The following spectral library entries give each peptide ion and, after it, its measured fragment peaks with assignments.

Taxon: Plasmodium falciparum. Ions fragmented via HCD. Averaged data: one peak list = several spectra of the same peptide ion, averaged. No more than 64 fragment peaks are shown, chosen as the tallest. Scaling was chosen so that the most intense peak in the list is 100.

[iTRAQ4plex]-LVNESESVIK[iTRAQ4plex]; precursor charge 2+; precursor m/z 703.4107
102.055 Th, 6 = immonium E
110.072 Th, 18
127.051 Th, 11
129.103 Th, 18
130.087 Th, 9
133.044 Th, 4
136.076 Th, 20
145.109 Th, 64 = tag ion
147.113 Th, 17
159.092 Th, 5
172.072 Th, 4
173.129 Th, 5
175.120 Th, 10
199.109 Th, 5
201.124 Th, 4
226.156 Th, 4
227.104 Th, 11
228.183 Th, 6
230.199 Th, 20 = a1
232.143 Th, 6
244.094 Th, 8 = internal-NE
244.167 Th, 17
246.159 Th, 9
258.194 Th, 45 = b1
274.154 Th, 13
291.216 Th, 100 = y1
301.187 Th, 14
340.189 Th, 6
357.264 Th, 17 = b2
373.222 Th, 6
388.270 Th, 4
404.301 Th, 56 = y2
405.260 Th, 7
416.264 Th, 5
459.241 Th, 5
459.273 Th, 6
471.309 Th, 19 = b3
487.268 Th, 8
501.283 Th, 4
503.370 Th, 11 = y3
572.360 Th, 9 = a4
574.300 Th, 7
590.403 Th, 25 = y4
600.351 Th, 24 = b4
603.289 Th, 4
614.330 Th, 4
632.342 Th, 8
687.383 Th, 8 = b5
694.412 Th, 7 = precursor-H2O++
694.904 Th, 11 = precursor-NH3++
719.447 Th, 8 = y5
798.415 Th, 4 = b6-H2O
806.479 Th, 27 = y6
816.426 Th, 10 = b6
831.400 Th, 7
885.448 Th, 11 = b7-H2O
903.465 Th, 10 = b7
917.513 Th, 6 = y7-H2O
935.524 Th, 10 = y7
984.518 Th, 11 = b8-H2O
1049.566 Th, 28 = y8
1148.638 Th, 21 = y9
1159.605 Th, 4
1261.721 Th, 25
Estimated probability: 0.99